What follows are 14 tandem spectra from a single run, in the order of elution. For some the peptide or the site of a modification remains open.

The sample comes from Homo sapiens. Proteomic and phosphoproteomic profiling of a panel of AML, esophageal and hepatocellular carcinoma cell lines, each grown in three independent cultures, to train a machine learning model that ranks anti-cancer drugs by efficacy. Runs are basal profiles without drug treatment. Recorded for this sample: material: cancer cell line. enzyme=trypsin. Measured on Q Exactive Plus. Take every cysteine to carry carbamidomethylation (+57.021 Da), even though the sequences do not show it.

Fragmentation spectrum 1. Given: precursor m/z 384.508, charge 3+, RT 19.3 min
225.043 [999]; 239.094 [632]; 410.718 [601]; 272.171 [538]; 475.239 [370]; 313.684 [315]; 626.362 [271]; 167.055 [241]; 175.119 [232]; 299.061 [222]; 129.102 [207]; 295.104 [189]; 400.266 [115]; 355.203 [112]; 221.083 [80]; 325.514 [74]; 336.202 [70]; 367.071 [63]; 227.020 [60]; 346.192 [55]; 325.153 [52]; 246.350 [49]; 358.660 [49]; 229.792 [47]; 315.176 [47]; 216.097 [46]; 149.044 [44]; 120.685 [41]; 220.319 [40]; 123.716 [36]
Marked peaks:
  175.119 y1 +R
  272.171 y2 +P
  400.266 y3 +K
  626.362 y5 +PE
  313.684 y5++
  216.097 b2 +SQ
  355.203 y6-H3PO4++
Best hit: SQET[+79.9663]PEKPR
Reliability: confident, 98%
Intensity explained: 28%

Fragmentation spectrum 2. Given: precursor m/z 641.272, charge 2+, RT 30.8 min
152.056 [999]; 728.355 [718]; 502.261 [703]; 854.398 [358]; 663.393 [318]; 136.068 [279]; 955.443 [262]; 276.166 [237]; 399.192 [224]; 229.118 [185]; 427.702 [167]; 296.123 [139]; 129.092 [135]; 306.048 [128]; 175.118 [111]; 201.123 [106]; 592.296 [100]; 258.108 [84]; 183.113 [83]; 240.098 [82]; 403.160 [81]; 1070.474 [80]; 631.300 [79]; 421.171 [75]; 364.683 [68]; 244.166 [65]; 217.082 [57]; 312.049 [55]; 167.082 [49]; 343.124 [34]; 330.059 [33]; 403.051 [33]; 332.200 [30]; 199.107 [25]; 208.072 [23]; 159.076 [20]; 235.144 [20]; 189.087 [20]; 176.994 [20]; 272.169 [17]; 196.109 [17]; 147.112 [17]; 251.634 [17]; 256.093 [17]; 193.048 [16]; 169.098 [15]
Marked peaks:
  175.118 y1 +R
  276.166 y2 +T
  502.261 y4 +PE
  631.300 y5 +E
  728.355 y6 +P
  364.683 y6++
  229.118 b2 +LD
  399.192 y7-H3PO4++
  854.398 y8-H3PO4
  427.702 y8-H3PO4++
  955.443 y9-H3PO4
  1070.474 y10-H3PO4
  201.123 a2
  159.076 int TG
  189.087 int DT-CO
  217.082 int DT
Best hit: LDTGS[+79.9663]PEPETR
Reliability: confident, 99%
Intensity explained: 53%

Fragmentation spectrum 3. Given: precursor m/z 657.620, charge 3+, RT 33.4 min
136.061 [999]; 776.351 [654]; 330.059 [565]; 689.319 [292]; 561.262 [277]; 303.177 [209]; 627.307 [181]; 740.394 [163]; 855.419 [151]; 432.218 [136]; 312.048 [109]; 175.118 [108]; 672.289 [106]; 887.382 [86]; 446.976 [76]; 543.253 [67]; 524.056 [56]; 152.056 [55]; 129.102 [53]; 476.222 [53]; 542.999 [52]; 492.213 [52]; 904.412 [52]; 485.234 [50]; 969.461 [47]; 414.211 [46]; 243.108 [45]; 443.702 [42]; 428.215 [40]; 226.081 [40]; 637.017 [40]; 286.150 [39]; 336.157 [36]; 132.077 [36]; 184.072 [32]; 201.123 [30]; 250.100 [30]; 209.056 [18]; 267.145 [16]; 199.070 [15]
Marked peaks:
  175.118 y1 +R
  303.177 y2 +Q
  432.218 y3 +E
  561.262 y4 +E
  689.319 y5 +Q
  776.351 y6 +S
  904.412 y7 +Q
  286.150 y2-NH3
  414.211 y3-H2O
  543.253 y4-H2O
  672.289 y5-NH3
  336.157 y5-H2O++
  887.382 y7-NH3
  443.702 y7-H2O++
  184.072 b3-H3PO4
  627.307 b7-H3PO4
  740.394 b8-H3PO4
  855.419 b9-H3PO4
  428.215 b9-H3PO4++
  969.461 b10-H3PO4
  485.234 b10-H3PO4++
  243.108 int NQ
Best hit: GGS[+79.9663]SKDLLDNQSQEEQR
Reliability: possible, 60%
Other possibilities: GGSS[+79.9663]KDLLDNQSQEEQR - unlikely, 35%

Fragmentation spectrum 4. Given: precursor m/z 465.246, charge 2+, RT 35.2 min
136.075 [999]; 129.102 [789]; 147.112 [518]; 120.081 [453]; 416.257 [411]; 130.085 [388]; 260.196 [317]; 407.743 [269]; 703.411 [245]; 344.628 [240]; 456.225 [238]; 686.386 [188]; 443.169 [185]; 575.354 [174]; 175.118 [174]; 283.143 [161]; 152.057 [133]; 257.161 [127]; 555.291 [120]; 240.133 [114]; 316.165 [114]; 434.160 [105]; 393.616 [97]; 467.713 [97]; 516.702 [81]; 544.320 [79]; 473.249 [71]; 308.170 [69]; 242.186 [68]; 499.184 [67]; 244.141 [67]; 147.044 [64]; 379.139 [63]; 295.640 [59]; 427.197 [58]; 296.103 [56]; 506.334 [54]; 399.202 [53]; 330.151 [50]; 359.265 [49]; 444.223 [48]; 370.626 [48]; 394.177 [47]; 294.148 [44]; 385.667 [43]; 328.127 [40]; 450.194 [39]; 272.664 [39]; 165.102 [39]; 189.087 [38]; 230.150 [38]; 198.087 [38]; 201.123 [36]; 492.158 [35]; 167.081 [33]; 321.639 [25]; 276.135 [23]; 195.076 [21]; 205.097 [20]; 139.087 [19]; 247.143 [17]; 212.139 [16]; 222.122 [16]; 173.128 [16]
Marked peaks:
  147.112 y1 +K
  260.196 y2 +L
  359.265 y3 +V
  506.334 y4 +F
  257.161 b2 +KQ
  129.102 y1-H2O
  130.085 y1-NH3
  242.186 y2-H2O
  575.354 y5-H3PO4
  703.411 y6-H3PO4
  240.133 b2-NH3
  473.249 b4-H3PO4
  416.257 prec-H3PO4++
  120.081 imm F
Best hit: KQS[+79.9663]FVLK
Reliability: confident, 99%
Intensity explained: 45%

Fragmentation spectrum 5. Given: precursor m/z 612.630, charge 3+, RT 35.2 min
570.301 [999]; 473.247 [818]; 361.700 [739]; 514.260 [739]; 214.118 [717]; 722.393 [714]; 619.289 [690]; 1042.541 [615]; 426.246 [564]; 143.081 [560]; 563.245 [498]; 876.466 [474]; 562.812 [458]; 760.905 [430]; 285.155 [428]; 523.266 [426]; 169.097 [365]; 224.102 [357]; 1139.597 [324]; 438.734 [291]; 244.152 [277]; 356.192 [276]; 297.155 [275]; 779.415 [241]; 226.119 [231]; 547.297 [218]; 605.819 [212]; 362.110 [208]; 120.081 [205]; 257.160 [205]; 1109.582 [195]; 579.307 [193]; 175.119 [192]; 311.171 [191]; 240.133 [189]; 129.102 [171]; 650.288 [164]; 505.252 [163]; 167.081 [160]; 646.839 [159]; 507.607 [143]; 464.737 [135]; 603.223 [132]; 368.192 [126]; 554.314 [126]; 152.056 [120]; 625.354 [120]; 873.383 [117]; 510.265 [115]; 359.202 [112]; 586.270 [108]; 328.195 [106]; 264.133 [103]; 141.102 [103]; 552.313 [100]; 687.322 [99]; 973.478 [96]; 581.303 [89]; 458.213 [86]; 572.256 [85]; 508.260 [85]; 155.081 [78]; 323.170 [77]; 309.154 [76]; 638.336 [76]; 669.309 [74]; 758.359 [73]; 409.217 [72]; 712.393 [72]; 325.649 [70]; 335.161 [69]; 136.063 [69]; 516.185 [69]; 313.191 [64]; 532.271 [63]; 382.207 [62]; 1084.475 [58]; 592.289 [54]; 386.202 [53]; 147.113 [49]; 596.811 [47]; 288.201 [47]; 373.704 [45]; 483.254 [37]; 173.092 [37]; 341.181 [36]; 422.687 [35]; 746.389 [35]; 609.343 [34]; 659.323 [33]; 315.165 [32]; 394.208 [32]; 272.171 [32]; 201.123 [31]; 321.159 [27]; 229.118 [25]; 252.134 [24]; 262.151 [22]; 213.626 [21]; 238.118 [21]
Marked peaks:
  175.119 y1 +R
  272.171 y2 +P
  426.246 y4 +PG
  213.626 y4++
  722.393 y7 +PAQ
  361.700 y7++
  779.415 y8 +G
  876.466 y9 +P
  438.734 y9++
  619.289 y12++ +PPS[+79.9663]
  143.081 b2 +AA
  214.118 b3 +A
  285.155 b4 +A
  356.192 b5 +A
  473.247 y10-H3PO4++
  1042.541 y11-H3PO4
  1139.597 y12-H3PO4
  570.301 y12-H3PO4++
  605.819 y13-H3PO4++
  409.217 b6-H2O
  510.265 b7-H2O
  581.303 b8-H2O
  257.160 a4
  328.195 a5
  141.102 int AP-CO
  155.081 int PG
  169.097 int AP
  173.092 int AT
  226.119 int QP
  252.134 int PGP
  297.155 int PAQ
  315.165 int AAAT
  323.170 int PGPA
  341.181 int ATAP
  362.110 int PPS[+79.9663]
  394.208 int PAQP
  516.185 int PPS[+79.9663]PG
Best hit: AAAAAATAPPS[+79.9663]PGPAQPGPR
Reliability: confident, 99%
Intensity explained: 57%

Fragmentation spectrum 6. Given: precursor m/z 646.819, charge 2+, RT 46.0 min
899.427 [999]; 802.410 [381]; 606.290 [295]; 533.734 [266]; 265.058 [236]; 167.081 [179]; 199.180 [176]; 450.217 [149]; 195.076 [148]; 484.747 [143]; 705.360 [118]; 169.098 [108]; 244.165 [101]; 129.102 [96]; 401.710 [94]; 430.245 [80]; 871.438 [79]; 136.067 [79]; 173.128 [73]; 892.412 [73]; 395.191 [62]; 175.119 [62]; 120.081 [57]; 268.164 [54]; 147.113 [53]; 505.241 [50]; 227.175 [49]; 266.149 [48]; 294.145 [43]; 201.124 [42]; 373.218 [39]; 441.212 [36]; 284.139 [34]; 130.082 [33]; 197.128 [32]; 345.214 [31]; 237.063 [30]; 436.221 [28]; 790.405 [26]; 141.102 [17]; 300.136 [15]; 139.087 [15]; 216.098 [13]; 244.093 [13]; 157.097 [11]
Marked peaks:
  147.113 y1 +K
  244.165 y2 +P
  345.214 y3 +T
  505.241 y4 +C
  606.290 y5 +T
  705.360 y6 +V
  802.410 y7 +P
  401.710 y7++
  533.734 y9++ +PS[+79.9663]
  227.175 b2 +LL
  129.102 y1-H2O
  871.438 y8-H3PO4
  436.221 y8-H3PO4++
  484.747 y9-H3PO4++
  199.180 a2
Best hit: LLPS[+79.9663]PVTCTPK
Reliability: confident, 99%
Intensity explained: 41%

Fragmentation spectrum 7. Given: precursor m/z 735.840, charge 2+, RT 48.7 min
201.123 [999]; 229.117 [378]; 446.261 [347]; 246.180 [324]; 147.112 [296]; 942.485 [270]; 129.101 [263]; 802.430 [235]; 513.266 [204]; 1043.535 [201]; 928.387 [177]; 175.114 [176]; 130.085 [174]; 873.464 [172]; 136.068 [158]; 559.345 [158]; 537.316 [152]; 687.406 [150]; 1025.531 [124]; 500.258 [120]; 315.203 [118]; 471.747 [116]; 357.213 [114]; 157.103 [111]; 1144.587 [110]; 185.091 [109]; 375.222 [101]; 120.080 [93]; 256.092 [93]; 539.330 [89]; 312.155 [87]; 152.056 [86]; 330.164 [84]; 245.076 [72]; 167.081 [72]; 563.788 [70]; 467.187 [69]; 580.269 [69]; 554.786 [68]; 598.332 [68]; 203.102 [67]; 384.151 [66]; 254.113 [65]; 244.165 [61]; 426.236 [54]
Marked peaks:
  147.112 y1 +K
  246.180 y2 +V
  375.222 y3 +E
  446.261 y4 +A
  559.345 y5 +I
  687.406 y6 +Q
  802.430 y7 +D
  873.464 y8 +A
  229.117 b2 +DI
  330.164 b3 +T
  129.101 y1-H2O
  130.085 y1-NH3
  357.213 y3-H2O
  942.485 y9-H3PO4
  471.747 y9-H3PO4++
  1043.535 y10-H3PO4
  1144.587 y11-H3PO4
  312.155 b3-H2O
  201.123 a2
  185.091 int TT-H2O
  203.102 int TT
Best hit: DITTS[+79.9663]ADQIAEVK
Reliability: confident, 98%
Intensity explained: 66%

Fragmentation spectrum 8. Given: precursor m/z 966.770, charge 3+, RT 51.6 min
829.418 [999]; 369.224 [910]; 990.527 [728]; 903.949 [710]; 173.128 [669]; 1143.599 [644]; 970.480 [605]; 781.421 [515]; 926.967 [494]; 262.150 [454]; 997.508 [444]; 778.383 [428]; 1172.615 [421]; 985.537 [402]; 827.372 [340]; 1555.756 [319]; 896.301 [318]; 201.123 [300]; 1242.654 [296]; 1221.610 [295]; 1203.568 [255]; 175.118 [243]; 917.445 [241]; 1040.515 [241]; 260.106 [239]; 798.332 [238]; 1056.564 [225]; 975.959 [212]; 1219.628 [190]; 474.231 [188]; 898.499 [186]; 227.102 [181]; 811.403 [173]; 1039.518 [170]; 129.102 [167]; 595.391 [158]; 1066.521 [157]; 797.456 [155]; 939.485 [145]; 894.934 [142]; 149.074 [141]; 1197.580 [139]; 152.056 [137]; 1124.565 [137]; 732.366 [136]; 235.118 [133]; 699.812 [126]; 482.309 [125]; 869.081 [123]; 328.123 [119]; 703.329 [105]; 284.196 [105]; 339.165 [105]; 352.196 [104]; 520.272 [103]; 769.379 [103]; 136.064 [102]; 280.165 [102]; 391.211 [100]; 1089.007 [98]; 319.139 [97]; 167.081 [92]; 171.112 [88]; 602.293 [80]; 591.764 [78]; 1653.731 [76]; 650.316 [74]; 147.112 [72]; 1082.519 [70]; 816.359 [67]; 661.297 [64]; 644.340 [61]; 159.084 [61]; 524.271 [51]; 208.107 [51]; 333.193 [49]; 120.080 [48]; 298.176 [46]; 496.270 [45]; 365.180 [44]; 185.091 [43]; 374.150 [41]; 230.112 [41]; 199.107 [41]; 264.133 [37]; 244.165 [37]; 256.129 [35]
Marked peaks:
  147.112 y1 +K
  333.193 y2 +W
  732.366 y7
  829.418 y8 +P
  997.508 y10 +PA
  699.812 y13++ +PHS[+79.9663]
  1653.731 y16 +PGT
  827.372 y16++
  975.959 y19++ +PSL
  1089.007 y21++ +PE
  260.106 b2 +MQ
  374.150 b3 +N
  129.102 y1-H2O
  474.231 y4-NH3
  811.403 y8-H2O
  1066.521 y11-H3PO4
  602.293 y12-H3PO4++
  1555.756 y16-H3PO4
  778.383 y16-H3PO4++
  926.967 y19-H3PO4++
  256.129 int PGT
  280.165 int PSL-H2O
  298.176 int PSL
  319.139 int NGF
  339.165 int PPSG
  524.271 int PEPSL
  120.080 imm F
Best hit: MQNGFGSPEPSLPGTPHS[+79.9663]PAPPSGGTWK
Reliability: probable, 90%
Intensity explained: 29%

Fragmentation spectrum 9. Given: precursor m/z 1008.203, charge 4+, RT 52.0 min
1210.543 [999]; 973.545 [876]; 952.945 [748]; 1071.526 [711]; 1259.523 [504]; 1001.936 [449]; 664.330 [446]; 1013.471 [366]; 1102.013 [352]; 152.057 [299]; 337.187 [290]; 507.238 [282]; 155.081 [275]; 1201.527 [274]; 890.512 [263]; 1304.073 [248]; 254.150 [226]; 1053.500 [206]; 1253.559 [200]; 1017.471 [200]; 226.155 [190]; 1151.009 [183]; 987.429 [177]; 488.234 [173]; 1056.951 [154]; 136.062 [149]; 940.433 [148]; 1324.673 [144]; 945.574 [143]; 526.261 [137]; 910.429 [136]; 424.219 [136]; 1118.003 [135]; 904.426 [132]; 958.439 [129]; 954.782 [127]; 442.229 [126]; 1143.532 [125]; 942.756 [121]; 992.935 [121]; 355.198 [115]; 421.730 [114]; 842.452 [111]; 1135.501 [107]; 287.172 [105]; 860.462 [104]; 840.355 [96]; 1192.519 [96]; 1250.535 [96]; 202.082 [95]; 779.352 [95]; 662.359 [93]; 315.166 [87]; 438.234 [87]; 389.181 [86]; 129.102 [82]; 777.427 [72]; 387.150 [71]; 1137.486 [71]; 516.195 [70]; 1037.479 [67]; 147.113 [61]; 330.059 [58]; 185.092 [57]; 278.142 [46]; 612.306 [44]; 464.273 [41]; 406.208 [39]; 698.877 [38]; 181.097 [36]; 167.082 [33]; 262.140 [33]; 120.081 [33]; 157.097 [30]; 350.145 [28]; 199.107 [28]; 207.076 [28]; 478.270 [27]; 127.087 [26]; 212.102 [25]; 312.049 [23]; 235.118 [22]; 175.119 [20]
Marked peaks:
  147.113 y1 +K
  262.140 y2 +D
  488.234 y4 +PE
  1001.936 y17++
  1259.523 y22++
  958.439 b8
  1071.526 b9 +I
  1324.673 b12 +PGV
  129.102 y1-H2O
  904.426 y16-H3PO4++
  952.945 y17-H3PO4++
  992.935 y17-H2O++
  1017.471 y18-H3PO4++
  1210.543 y22-H3PO4++
  1250.535 y22-H2O++
  181.097 b2-H3PO4
  662.359 b6-H3PO4
  860.462 b8-H3PO4
  940.433 b8-H2O
  973.545 b9-H3PO4
  127.087 int PG-CO
  155.081 int PG
  157.097 int GV
  167.082 int SP-H2O
  185.092 int SP
  199.107 int PT
  254.150 int PGV
  355.198 int PGVT
  387.150 int PSSD
  442.229 int PGVTS
  516.195 int PSSDE
Best hit: T[+79.9663]PPRDLPTIPGVTSPSSDEPPMEASQSHLRNS[+79.9663]PEDK
Reliability: likely, 65%
Other possibilities: T[+79.9663]PPRDLPTIPGVTSPSSDEPPMEASQS[+79.9663]HLRNSPEDK - unlikely, 10%; T[+79.9663]PPRDLPTIPGVTSPSSDEPPMEAS[+79.9663]QSHLRNSPEDK - unlikely, 5%

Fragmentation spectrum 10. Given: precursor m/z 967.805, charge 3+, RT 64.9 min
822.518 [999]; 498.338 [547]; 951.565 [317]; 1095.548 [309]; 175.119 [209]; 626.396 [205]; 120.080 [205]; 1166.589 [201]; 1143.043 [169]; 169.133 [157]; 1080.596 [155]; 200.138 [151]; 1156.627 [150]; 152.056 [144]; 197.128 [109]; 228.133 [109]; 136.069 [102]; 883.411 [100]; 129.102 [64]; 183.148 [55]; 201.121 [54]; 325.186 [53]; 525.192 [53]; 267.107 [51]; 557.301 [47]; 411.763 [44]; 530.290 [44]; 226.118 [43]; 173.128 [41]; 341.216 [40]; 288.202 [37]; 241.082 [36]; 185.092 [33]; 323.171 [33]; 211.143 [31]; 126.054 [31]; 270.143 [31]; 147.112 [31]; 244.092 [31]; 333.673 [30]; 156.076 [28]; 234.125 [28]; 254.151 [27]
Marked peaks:
  175.119 y1 +R
  288.202 y2 +L
  498.338 y4 +PL
  626.396 y5 +Q
  822.518 y7 +PV
  411.763 y7++
  951.565 y8 +E
  1080.596 y9 +E
  883.411 b8
  1095.548 b10 +LV
  1166.589 b11 +A
  1143.043 y19-H2O++
  169.133 int PV-CO
  183.148 int PL-CO
  197.128 int PV
  200.138 int VQ-CO
  211.143 int PL
  226.118 int QP
  228.133 int VQ
  244.092 int EN
  325.186 int PVQ
  120.080 imm F
Best hit: AAENNVFHLVATVCS[+79.9663]QEEPVQPLLR
Reliability: likely, 70%
Other possibilities: AAENNVFHLVAT[+79.9663]VCSQEEPVQPLLR - unlikely, 20%

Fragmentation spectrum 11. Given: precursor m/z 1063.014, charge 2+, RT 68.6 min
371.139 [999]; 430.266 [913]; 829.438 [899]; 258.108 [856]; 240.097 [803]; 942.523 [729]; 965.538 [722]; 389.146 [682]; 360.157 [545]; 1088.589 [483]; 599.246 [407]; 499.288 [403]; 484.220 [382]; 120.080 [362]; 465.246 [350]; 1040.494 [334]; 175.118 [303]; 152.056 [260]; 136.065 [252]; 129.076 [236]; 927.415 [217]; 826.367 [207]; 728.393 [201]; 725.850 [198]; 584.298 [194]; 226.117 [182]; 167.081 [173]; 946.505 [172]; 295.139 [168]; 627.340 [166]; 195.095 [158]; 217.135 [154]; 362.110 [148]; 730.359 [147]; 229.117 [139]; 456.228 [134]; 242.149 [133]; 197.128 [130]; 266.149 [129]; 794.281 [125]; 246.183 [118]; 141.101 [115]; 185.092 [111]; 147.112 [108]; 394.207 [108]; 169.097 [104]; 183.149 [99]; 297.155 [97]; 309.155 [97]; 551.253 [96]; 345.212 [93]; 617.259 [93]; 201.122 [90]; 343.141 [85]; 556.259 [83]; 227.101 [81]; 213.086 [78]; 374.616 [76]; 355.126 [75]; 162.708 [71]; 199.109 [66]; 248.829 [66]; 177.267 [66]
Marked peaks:
  147.112 y1 +K
  246.183 y2 +V
  430.266 y4 +PS
  826.367 y7 +TQS[+79.9663]
  927.415 y8 +T
  1040.494 y9 +L
  258.108 b2 +EQ
  389.146 b3 +M
  617.259 b5 +ID
  499.288 y5-H3PO4
  627.340 y6-H3PO4
  728.393 y7-H3PO4
  829.438 y8-H3PO4
  942.523 y9-H3PO4
  240.097 b2-H2O
  371.139 b3-H2O
  484.220 b4-H2O
  599.246 b5-H2O
  167.081 int PS-H2O
  185.092 int PS
  201.122 int ID-CO
  229.117 int ID
  242.149 int LQ
  360.157 int MID
Best hit: EQMIDLQNLLTTQS[+79.9663]PSVK
Reliability: confident, 98%
Intensity explained: 60%

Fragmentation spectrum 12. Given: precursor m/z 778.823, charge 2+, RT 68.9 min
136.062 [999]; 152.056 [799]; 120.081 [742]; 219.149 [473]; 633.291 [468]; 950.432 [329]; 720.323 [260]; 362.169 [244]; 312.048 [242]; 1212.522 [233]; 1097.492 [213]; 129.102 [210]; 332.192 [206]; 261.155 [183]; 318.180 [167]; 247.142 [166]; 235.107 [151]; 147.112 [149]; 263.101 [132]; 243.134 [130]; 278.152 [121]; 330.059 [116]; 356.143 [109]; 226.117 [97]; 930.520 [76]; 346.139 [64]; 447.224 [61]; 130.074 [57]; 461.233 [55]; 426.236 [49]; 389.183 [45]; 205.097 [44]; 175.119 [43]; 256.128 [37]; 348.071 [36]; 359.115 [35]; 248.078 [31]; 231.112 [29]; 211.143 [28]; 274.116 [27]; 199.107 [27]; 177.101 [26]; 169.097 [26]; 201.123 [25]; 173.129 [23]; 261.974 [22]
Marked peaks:
  147.112 y1 +K
  278.152 y2 +M
  633.291 y5 +PEE
  720.323 y6 +S
  247.142 b2 +VF
  362.169 b3 +D
  129.102 y1-H2O
  389.183 y3-H2O
  950.432 y8-H3PO4
  1097.492 y9-H3PO4
  1212.522 y10-H3PO4
  219.149 a2
  235.107 int FS
  263.101 int FD
  356.143 int PEE
  120.081 imm F
Best hit: VFDFT[+79.9663]FSPEEMK
Reliability: probable, 95%
Intensity explained: 52%

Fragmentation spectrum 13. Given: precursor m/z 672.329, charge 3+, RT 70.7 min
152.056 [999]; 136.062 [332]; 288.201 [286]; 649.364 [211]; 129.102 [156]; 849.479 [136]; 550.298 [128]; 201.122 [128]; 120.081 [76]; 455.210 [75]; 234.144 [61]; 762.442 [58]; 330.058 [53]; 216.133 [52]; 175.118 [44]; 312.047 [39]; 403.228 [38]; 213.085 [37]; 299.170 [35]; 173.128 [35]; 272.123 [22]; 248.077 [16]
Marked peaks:
  175.118 y1 +R
  288.201 y2 +L
  403.228 y3 +D
  550.298 y4 +F
  649.364 y5 +V
  762.442 y6 +L
  849.479 y7 +S
  216.133 b2 +SK
  455.210 int PDLE
  120.081 imm F
Best hit: SKPDLESS[+79.9663]LESLVFDLR
Reliability: possible, 50%
Other possibilities: SKPDLES[+79.9663]SLESLVFDLR - possible, 45%

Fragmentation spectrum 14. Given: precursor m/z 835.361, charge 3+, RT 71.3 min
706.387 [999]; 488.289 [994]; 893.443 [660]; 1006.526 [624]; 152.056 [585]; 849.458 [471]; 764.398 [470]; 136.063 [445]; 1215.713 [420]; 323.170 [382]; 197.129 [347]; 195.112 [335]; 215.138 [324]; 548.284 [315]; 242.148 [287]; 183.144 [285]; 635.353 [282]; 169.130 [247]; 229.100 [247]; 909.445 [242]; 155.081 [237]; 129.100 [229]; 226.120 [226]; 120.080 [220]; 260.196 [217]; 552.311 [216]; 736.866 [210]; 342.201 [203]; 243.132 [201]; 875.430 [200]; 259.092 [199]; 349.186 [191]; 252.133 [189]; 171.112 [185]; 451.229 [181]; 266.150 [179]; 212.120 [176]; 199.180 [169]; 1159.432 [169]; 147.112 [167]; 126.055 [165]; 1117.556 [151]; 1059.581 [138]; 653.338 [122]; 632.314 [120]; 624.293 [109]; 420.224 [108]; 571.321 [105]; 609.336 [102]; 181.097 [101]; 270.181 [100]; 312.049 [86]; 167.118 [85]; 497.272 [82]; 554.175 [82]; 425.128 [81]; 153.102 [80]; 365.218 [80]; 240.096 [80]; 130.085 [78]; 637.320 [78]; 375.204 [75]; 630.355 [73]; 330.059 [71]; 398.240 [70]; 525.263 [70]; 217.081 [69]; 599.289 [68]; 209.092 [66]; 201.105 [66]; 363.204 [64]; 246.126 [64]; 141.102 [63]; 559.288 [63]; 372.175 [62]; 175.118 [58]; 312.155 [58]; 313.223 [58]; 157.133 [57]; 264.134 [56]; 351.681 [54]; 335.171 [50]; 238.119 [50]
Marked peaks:
  147.112 y1 +K
  260.196 y2 +L
  488.289 y4 +PM
  635.353 y5 +F
  764.398 y6 +E
  893.443 y7 +E
  1006.526 y8 +L
  243.132 b2 +EL
  130.085 y1-NH3
  1117.556 y9-NH3
  559.288 y9-NH3++
  312.155 b3-H2O
  1159.432 b10-H3PO4
  215.138 a2
  372.175 int EEL
  120.080 imm F
Best hit: ELSEES[+79.9663]EDEELQLEEFPMLK
Reliability: possible, 55%
Other possibilities: ELS[+79.9663]EESEDEELQLEEFPMLK - possible, 45%